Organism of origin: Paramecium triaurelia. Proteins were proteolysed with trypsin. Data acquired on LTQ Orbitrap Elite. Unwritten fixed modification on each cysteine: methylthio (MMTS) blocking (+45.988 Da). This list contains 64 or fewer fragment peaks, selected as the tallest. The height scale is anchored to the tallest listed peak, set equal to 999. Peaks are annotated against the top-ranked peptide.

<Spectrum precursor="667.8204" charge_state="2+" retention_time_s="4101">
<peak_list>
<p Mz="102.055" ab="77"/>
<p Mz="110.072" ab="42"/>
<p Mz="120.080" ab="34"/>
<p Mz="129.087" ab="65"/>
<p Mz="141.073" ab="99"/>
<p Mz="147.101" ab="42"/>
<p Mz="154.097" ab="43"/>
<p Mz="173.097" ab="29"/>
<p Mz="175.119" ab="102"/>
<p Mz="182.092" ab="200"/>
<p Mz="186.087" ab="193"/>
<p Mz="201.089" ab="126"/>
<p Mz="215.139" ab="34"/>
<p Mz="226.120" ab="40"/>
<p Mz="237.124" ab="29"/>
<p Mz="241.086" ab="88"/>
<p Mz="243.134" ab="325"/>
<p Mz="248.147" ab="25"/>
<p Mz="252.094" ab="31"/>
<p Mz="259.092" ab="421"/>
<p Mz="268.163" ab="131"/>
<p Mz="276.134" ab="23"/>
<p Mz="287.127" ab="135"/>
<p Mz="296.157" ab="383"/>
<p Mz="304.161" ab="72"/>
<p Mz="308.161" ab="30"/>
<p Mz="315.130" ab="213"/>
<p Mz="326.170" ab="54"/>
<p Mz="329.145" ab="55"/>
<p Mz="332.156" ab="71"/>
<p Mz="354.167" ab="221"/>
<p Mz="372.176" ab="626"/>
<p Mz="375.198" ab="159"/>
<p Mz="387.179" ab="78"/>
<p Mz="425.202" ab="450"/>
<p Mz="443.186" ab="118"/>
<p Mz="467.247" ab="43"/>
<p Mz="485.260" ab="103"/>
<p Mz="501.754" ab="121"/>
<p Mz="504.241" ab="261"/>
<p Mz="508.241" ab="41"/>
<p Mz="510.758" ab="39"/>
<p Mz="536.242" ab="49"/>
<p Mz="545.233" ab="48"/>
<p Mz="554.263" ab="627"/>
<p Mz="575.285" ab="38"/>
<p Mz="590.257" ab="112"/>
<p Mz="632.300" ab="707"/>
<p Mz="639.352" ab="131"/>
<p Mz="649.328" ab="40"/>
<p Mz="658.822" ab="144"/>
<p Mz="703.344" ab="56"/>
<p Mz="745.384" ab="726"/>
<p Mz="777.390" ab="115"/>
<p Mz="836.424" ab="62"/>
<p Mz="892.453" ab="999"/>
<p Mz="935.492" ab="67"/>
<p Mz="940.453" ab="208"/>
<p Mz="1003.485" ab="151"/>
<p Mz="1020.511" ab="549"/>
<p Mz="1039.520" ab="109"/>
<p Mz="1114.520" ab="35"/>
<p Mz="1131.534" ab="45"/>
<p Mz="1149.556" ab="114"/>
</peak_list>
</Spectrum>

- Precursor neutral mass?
  (m/z − 1.00728) × 2 = 1333.626 Da.

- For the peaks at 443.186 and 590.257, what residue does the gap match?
  Between the peaks lies a gap of 147.071, matching phenylalanine (F), for which the residue mass is 147.068.

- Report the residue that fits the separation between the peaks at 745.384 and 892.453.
  Gap: 147.069 | Match: phenylalanine (F) | Residue mass: 147.068

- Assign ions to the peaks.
  102.055 imm E
120.080 imm F
175.119 y1+
186.087 b3+
276.134 internal-QF
304.161 y2+
315.130 b4+
329.145 internal-AEQ
375.198 y3+
443.186 b5+
501.754 y8-H2O++
504.241 y4+
510.758 y8++
575.285 y9++
590.257 b6+
632.300 y5+
703.344 b7+
745.384 y6+
892.453 y7+
1003.485 y8-NH3+
1020.511 y8+
1131.534 y9-H2O+
1149.556 y9+

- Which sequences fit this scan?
  GGAEQFIQEAER (99%)